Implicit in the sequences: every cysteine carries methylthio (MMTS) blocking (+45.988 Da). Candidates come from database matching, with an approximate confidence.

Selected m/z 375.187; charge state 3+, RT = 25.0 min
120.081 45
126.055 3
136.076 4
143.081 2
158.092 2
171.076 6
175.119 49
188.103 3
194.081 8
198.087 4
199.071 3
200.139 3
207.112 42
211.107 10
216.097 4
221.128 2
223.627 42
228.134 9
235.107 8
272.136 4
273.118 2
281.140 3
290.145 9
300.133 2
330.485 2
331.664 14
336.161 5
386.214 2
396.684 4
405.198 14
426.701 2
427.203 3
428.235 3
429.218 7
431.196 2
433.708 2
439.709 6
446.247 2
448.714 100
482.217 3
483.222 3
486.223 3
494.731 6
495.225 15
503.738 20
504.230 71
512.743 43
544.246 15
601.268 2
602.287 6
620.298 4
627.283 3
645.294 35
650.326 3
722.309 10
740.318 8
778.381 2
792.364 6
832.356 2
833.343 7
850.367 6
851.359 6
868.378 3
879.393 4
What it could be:
  VQSFTDRDR (almost certain, 99%)
Modifications: none | Molecular formula: C46H74N16O17 | Calculated monoisotopic mass: 1122.5418 Da | Share of listed intensity explained: 80% | Cleavages seen: 8 of 8 | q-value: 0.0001 | Order taken from the database: none
Fragment matches: {"120.081": "F immonium", "158.092": "y1-NH3", "175.119": "y1", "188.103": "int QS-CO", "198.087": "int QS-H2O", "200.139": "a2", "207.112": "int SF-CO", "211.107": "b2-NH3", "216.097": "int QS", "223.627": "y3²⁺", "228.134": "b2", "235.107": "int SF", "272.136": "y2-H2O", "273.118": "y2-NH3", "281.140": "y4²⁺", "290.145": "y2", "331.664": "y5²⁺", "396.684": "y6-NH3²⁺", "405.198": "y6²⁺", "428.235": "y3-H2O", "429.218": "y3-NH3", "439.709": "y7-H2O²⁺", "446.247": "y3", "448.714": "y7²⁺", "503.738": "y8-H2O²⁺", "504.230": "y8-NH3²⁺", "512.743": "y8²⁺", "544.246": "y4-NH3", "645.294": "y5-NH3", "792.364": "y6-NH3", "879.393": "y7-NH3"}

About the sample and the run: Origin (species): Marchantia polymorpha. Cleavage enzyme: trypsin. Spectra from Orbitrap Exploris 480, fragmentation method HCD.